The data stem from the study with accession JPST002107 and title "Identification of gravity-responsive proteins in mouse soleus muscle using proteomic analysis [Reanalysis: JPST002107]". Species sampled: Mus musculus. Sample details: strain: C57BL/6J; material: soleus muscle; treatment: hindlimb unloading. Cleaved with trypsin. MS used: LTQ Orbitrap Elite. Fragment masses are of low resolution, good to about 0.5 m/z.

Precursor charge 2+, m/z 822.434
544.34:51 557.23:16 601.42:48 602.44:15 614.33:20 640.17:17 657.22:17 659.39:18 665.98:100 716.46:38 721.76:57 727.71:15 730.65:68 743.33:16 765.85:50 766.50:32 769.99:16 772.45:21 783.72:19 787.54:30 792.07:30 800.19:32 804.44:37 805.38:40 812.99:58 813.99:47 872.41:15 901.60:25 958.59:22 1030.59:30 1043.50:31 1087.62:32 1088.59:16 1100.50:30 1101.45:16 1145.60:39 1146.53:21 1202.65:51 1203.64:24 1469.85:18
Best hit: IAEK(cam)DEEIDQLKR (30%); IAEKD(cam)EEIDQLKR (20%); IAEKDE(cam)EIDQLKR (15%)
The fragments leave the site open.
Measured neutral mass: 1642.853 Da
Identified fragments under the best match:
544.34 51 y4
557.23 16 ?
601.42 48 ?
602.44 15 ?
614.33 20 b5
640.17 17 ?
657.22 17 ?
659.39 18 y5
665.98 100 y10^2+
716.46 38 ?
721.76 57 ?
727.71 15 ?
730.65 68 y11^2+
743.33 16 b6
765.85 50 y12^2+
766.50 32 ?
769.99 16 ?
772.45 21 y6
783.72 19 ?
787.54 30 ?
792.07 30 ?
800.19 32 ?
804.44 37 ?
805.38 40 ?
812.99 58 precursor-18^2+
813.99 47 ?
872.41 15 b7
901.60 25 y7
958.59 22 ?
1030.59 30 y8
1043.50 31 ?
1087.62 32 ?
1088.59 16 ?
1100.50 30 b9
1101.45 16 b9 isotope
1145.60 39 y9
1146.53 21 y9 isotope
1202.65 51 ?
1203.64 24 ?
1469.85 18 b12